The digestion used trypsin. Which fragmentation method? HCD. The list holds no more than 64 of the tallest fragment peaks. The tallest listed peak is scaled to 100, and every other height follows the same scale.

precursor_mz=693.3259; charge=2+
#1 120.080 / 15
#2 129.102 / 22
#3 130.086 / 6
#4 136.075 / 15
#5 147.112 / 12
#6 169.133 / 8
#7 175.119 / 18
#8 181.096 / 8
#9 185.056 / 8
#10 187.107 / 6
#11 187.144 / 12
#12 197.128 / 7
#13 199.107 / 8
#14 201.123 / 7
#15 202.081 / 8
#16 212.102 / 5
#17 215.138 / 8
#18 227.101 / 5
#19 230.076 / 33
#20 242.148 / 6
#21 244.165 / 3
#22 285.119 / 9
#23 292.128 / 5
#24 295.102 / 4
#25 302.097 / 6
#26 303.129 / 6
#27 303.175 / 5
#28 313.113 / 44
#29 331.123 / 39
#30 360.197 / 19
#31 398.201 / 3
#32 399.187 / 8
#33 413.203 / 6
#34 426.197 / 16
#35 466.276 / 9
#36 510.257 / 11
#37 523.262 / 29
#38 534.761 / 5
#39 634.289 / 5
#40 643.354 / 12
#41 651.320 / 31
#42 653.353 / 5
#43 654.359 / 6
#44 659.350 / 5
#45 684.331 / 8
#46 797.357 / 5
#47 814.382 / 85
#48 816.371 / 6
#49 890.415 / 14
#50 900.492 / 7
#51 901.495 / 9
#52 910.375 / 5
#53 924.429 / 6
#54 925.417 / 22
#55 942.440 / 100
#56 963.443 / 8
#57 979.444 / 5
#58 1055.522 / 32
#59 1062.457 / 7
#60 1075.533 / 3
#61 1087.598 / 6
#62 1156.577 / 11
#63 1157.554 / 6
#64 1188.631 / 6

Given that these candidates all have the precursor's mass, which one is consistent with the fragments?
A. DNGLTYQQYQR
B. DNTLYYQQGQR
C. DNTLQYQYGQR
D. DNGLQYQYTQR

C, namely DNTLQYQYGQR. The matched b and y ions number 4 for A, 8 for B, 11 for C and 4 for D.

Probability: 0.99
Peaks accounted for: [(175.12, "y1"), (303.18, "y2"), (360.20, "y3"), (523.26, "y4"), (651.32, "y5"), (814.38, "y6"), (942.44, "y7"), (1055.52, "y8"), (1156.58, "y9"), (230.08, "b2"), (331.12, "b3"), (634.29, "y5-NH3"), (797.36, "y6-NH3"), (925.42, "y7-NH3"), (313.11, "b3-H2O"), (426.20, "b4-H2O"), (202.08, "a2"), (303.13, "a3"), (187.14, "internal TL-CO"), (197.13, "internal TL-H2O"), (215.14, "internal TL"), (242.15, "internal LQ"), (292.13, "internal QY"), (136.08, "immonium Y")]